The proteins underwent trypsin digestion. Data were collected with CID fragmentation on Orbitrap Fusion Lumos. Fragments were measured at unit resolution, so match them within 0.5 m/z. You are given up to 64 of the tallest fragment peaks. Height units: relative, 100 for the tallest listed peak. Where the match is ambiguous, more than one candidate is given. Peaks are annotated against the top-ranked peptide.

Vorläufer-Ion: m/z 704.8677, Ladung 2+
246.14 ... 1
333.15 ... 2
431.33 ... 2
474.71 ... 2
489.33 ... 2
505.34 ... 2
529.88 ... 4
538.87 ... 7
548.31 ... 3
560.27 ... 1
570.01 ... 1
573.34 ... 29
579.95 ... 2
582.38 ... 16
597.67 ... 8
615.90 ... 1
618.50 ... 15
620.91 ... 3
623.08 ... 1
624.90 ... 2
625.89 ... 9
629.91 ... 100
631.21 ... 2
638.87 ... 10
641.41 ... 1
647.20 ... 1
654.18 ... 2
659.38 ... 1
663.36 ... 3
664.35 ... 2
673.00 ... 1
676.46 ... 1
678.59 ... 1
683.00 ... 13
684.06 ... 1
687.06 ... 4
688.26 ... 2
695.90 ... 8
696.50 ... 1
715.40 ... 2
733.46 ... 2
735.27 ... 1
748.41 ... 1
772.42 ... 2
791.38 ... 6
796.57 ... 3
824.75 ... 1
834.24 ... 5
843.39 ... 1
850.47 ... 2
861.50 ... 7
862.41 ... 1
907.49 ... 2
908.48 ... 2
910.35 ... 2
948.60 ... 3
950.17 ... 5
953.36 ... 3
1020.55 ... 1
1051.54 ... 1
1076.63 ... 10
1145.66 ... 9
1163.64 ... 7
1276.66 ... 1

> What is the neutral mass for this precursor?
With 1.00728 as the proton mass, (m/z − 1.00728) × 2 = 1407.721 Da.

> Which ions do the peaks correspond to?
333.15	y3
548.31	y5
618.50	b4
695.90	precursor-H2O²⁺
733.46	b5
791.38	y7
861.50	b6
862.41	b6+i
948.60	b7
1076.63	b8
1145.66	b9-H2O
1163.64	b9

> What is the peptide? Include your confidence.
[+229.1629]-GAFIDQSQSLN (confidence 0.99)

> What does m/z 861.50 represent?
m/z 861.50 is due to b6, that is, the first 6 residues (GAFIDQ), charge 1+.

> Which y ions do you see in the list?
y3, y5 and y7.